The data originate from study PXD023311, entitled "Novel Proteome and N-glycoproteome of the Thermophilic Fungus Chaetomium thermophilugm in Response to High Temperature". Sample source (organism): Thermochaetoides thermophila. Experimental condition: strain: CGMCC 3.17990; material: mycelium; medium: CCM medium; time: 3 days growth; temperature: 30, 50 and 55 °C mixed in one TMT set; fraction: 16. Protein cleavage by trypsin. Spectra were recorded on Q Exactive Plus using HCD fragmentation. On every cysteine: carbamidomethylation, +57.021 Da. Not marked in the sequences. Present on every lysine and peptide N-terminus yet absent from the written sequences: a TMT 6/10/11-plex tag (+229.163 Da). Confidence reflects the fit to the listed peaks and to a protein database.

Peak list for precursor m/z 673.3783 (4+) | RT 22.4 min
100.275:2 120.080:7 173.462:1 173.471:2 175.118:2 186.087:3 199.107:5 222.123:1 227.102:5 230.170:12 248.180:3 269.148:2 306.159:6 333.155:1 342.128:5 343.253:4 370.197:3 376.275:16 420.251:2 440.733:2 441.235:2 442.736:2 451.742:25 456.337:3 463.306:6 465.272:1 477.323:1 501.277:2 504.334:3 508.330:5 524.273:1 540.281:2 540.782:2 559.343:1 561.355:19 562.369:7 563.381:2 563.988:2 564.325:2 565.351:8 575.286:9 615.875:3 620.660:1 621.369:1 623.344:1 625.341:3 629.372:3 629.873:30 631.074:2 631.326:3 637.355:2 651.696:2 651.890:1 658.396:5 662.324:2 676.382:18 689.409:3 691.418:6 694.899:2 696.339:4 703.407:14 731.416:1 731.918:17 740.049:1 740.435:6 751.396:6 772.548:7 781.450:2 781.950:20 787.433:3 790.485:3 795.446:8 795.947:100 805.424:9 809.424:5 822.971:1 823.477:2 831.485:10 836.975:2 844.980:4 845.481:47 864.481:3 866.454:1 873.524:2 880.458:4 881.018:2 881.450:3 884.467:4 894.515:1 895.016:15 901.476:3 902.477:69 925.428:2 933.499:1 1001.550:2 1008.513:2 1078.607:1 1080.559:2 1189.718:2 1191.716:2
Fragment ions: 376.275 [y1], 504.334 [y2], 561.355 [y3], 676.382 [y4], 805.424 [y5], 902.477 [y6], 451.742 [y6++], 1001.550 [y7], 501.277 [y7++], 343.253 [b1], 456.337 [b2], 658.396 [b4], 508.330 [b5++], 565.351 [b6++], 629.873 [b7++], 703.407 [b8++], 731.918 [b9++], 795.947 [b10++], 845.481 [b11++], 895.016 [b12++], 884.467 [y6-H2O], 442.736 [y6-H2O++], 694.899 [b8-NH3++], 787.433 [b10-NH3++], 836.975 [b11-NH3++], 186.087 [internal-GQ], 199.107 [internal-PE-CO], 227.102 [internal-PE], 333.155 [internal-FGQ], 342.128 [internal-PEN[+0.9840]], 120.080 [Imm-F], 230.170 [cleaved tag]
Likeliest peptide: IISDKNEFGQVVPEN[+0.9840]GQK (99%)
Chemical formula: C111[13C]12H199N26[15N]3O37
Precursor error: -2.0 ppm
Matched intensity: 68%
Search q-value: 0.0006
Protein: Beta-xylanase (CTHT_0050050, G0SBF1)
Observed mass: 2689.484 Da